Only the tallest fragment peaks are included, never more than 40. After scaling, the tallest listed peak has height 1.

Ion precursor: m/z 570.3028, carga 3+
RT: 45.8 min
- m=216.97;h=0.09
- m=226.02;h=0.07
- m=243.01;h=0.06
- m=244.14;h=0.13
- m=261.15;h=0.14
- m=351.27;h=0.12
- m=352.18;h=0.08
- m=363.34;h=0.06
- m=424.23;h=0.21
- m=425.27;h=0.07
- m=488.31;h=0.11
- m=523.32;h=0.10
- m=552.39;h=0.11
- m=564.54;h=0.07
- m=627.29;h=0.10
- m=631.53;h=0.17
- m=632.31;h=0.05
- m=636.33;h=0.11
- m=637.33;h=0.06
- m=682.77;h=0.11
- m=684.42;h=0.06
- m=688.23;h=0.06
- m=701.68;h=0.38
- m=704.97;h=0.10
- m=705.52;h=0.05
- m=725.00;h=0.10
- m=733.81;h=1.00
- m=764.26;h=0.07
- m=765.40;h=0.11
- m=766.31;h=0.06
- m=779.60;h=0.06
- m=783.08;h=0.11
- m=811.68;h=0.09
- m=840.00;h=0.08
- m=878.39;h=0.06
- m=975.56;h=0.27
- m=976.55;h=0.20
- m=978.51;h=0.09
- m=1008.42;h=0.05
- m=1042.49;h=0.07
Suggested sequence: SGVGM[+15.9949]GTKPLELVYNK (99%)
PTMs: oxidation on M5; Intensity explained: 66%; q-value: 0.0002; Observed mass: 1707.887 Da; Stretches of unproven order: G6-T7, N15-K16
Ions assigned: [(261.15, "y_2"), (424.23, "y_3"), (523.32, "y_4"), (636.33, "y_5"), (765.40, "y_6"), (878.39, "y_7"), (975.56, "y_8"), (488.31, "y_8++"), (552.39, "y_9++"), (631.53, "y_11++"), (704.97, "y_12++"), (733.81, "y_13++"), (783.08, "y_14++"), (811.68, "y_15++"), (244.14, "b_3"), (725.00, "b_14++"), (564.54, "parent-H2O+++"), (425.27, "y_3 13C"), (637.33, "y_5 13C"), (766.31, "y_6 13C"), (976.55, "y_8 13C")]

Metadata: Derived from Arabidopsis thaliana. Experimental condition: genotype: DCS6 overexpression (YFP tag); treatment: immunoprecipitation bait DCS6 (YFP tag). The peptides result from digestion with trypsin. Tandem mass spectra were obtained on Orbitrap Fusion by means of HCD fragmentation. MS2 resolution: low (0.5 m/z tolerance).